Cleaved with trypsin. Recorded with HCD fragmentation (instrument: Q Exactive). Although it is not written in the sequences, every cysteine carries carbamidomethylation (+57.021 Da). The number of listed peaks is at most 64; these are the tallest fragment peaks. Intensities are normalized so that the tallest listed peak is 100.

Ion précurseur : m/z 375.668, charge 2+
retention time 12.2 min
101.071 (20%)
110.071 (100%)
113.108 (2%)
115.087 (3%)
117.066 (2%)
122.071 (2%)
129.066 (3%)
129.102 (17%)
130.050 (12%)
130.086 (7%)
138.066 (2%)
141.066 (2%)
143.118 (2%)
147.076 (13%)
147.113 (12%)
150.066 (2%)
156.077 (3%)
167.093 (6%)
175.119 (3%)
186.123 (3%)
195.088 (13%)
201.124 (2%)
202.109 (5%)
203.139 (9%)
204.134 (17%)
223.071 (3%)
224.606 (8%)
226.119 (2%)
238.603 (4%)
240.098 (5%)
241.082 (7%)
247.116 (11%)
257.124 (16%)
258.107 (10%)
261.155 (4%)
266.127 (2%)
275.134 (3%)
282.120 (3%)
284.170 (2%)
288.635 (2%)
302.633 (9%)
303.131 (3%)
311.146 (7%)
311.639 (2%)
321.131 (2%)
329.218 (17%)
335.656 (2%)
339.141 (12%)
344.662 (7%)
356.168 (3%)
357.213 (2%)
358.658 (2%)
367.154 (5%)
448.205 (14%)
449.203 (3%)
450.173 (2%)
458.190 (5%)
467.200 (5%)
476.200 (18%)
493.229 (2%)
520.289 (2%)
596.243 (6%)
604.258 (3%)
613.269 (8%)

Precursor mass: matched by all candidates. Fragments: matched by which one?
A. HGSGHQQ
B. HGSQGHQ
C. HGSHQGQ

A: HGSGHQQ.

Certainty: almost certain
Assigned peaks: 147.076 -> y1 | 275.134 -> y2 | 613.269 -> y6 | 195.088 -> b2 | 282.120 -> b3 | 339.141 -> b4 | 476.200 -> b5 | 238.603 -> b5^2+ | 604.258 -> b6 | 302.633 -> b6^2+ | 129.066 -> y1-H2O | 130.050 -> y1-NH3 | 257.124 -> y2-H2O | 258.107 -> y2-NH3 | 596.243 -> y6-NH3 | 321.131 -> b4-H2O | 458.190 -> b5-H2O | 167.093 -> a2 | 311.146 -> a4 | 448.205 -> a5 | 367.154 -> p-NH3^2+ | 266.127 -> internal HQ | 101.071 -> immonium Q | 110.071 -> immonium H